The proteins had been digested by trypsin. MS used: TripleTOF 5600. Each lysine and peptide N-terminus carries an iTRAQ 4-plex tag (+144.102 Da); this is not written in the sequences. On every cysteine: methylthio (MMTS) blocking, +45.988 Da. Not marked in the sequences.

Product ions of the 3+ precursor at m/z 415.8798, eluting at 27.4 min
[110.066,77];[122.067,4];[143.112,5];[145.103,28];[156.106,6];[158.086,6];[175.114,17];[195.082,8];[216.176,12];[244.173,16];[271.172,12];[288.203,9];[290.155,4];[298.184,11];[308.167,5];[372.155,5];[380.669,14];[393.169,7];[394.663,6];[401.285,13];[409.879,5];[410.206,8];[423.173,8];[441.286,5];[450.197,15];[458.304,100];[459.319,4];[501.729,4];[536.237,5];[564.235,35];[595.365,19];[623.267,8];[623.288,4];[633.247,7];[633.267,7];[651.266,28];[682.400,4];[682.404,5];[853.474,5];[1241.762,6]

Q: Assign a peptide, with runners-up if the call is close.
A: VCGNSHGLIR
Est. probability: 0.99

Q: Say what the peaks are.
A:
mz,ion
175.114,y1
244.173,b1
271.172,y2-NH3
288.203,y2
298.184,y5²⁺
308.167,int. HGL
393.169,b2
394.663,b6²⁺
401.285,y3
409.879,prec-H2O³⁺
410.206,prec-NH3³⁺
423.173,b7²⁺
441.286,y4-NH3
450.197,b3
458.304,y4
501.729,y9²⁺
536.237,a4
564.235,b4
595.365,y5
623.267,a5
633.267,b5-H2O
651.266,b5
682.400,y6
853.474,y8

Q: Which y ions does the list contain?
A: y1, y2, y3, y4, y5, y6, y8 and y9.

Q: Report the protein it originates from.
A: Small ribosomal subunit protein uS14z/uS14y/uS14x (RPS29A, Q680P8), residues 23 to 32 (other genes whose proteins hold it: 5).